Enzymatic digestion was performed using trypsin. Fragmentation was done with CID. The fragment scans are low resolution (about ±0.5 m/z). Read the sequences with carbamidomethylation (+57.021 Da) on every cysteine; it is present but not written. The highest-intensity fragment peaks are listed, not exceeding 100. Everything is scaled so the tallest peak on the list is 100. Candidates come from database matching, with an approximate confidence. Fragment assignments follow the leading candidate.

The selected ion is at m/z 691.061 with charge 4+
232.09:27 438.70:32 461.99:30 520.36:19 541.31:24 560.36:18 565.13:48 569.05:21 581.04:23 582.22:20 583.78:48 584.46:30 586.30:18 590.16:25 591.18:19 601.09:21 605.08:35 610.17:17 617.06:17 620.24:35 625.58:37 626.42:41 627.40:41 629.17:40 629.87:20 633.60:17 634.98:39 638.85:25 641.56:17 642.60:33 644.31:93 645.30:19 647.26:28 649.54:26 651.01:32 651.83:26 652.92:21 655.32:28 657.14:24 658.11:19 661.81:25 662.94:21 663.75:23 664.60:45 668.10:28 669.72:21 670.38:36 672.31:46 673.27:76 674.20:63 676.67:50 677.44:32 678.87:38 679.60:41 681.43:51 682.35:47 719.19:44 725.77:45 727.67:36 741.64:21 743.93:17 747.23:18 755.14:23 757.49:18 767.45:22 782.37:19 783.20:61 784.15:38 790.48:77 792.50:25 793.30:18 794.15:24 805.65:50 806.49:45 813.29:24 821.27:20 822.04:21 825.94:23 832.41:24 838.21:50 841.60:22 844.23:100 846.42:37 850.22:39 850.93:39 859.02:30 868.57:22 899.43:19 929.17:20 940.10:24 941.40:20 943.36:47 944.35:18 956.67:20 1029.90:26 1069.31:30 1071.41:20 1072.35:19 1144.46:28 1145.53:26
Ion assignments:
ion	m/z
b23^3	844.23
y14^2	790.48
y15^3	565.13
b17^2	943.36
y13^2	725.77
b10	1069.31
y4	461.99
y2	232.09
b15^2	822.04
y10^2	560.36
Shortlist:
1) ASGEHVTEEEIESLMKDGDKNN[+0.9840]DGR, low, 50%
2) ASGEHVTEEEIESLMKDGDKN[+0.9840]NDGR, low, 40%
Too few site-determining ions to place the modification firmly.
Observed mass: 2760.215 Da